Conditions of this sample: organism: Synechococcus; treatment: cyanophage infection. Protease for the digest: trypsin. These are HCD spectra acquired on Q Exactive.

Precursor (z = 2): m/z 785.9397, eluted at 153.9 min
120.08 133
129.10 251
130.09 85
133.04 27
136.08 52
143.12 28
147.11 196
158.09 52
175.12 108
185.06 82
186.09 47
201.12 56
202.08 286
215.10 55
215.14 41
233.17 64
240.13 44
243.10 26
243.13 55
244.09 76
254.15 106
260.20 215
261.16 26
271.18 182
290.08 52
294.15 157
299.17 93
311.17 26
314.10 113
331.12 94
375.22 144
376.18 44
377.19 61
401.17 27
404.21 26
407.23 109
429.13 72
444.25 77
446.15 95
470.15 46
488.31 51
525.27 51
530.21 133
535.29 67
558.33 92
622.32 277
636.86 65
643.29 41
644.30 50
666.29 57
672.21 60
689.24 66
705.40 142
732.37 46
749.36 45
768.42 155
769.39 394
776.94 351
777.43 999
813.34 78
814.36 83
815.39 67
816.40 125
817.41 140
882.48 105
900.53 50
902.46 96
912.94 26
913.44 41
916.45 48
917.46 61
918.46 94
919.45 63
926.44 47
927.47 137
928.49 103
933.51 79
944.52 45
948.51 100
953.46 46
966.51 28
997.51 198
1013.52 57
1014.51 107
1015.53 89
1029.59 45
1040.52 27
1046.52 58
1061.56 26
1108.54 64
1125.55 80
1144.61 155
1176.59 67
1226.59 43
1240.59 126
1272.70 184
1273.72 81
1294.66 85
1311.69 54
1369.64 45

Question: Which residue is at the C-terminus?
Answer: The residue is lysine (K).

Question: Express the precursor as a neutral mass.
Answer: (m/z − 1.00728) × 2 = 1569.865 Da.

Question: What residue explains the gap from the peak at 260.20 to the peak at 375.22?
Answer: The gap is 115.02, which matches aspartate (D), residue mass 115.03.

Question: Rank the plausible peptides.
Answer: [+57.0215]-QIKDEGIELIDLK (90%)

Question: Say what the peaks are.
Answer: 129.10 -> y_1-H2O, 130.09 -> y_1-NH3, 147.11 -> y_1, 158.09 -> a_1, 186.09 -> b_1, 260.20 -> y_2, 271.18 -> a_2, 299.17 -> b_2, 375.22 -> y_3, 488.31 -> y_4, 525.27 -> b_4-NH3, 636.86 -> y_11++, 776.94 -> precursor-H2O++, 777.43 -> precursor-NH3++, 900.53 -> y_8, 953.46 -> b_8-NH3, 1029.59 -> y_9, 1144.61 -> y_10, 1272.70 -> y_11, 1294.66 -> b_11-NH3, 1311.69 -> b_11

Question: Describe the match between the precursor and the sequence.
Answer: A theoretical m/z of 785.9380 puts the error at +2.2 ppm.

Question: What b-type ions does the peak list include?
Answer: b1, b2 and b11.